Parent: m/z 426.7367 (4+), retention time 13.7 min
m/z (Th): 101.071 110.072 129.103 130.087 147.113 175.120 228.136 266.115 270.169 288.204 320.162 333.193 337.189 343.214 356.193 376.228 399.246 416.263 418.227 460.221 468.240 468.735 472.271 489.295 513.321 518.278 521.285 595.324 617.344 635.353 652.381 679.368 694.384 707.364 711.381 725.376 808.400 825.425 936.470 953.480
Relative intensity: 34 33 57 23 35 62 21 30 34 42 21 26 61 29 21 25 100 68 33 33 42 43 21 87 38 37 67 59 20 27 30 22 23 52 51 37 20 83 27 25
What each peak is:
y1 +R: 175.12
y2 +I: 288.20
y3 +Q: 416.26
y4 +P: 513.32
y6 +DT(-h2o): 711.38
y6^2+: 356.19
y7 +N: 825.43
y8 +Q: 953.48
b6: 652.38
b7^2+ +V: 376.23
y7-NH3: 808.40
y8-H2O^2+: 468.24
y8-NH3^2+: 468.74
b6-NH3: 635.35
imm(Q): 101.07
imm(H): 110.07
Match: KLHSSVVQNDT(-h2o)PQIR
Conf.: 50%
Competing matches: KLHSSVVQND(-h2o)TPQIR (40%)

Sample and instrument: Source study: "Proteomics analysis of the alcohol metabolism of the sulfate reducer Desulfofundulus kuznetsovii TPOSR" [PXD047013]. Sample from Desulfofundulus sp. TPOSR. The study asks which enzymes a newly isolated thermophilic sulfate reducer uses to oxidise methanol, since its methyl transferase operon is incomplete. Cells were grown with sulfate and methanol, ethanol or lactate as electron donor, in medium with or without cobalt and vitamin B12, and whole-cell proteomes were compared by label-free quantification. Sample details: strain: TPOSR (DSM 110707); genome: GCF_011393055.1; material: cells; treatment: lactate (20 mM) as electron donor; time: mid-exponential phase. Protein digestion was performed with trypsin. Acquisition details: instrument Orbitrap Exploris 480, fragmentation HCD.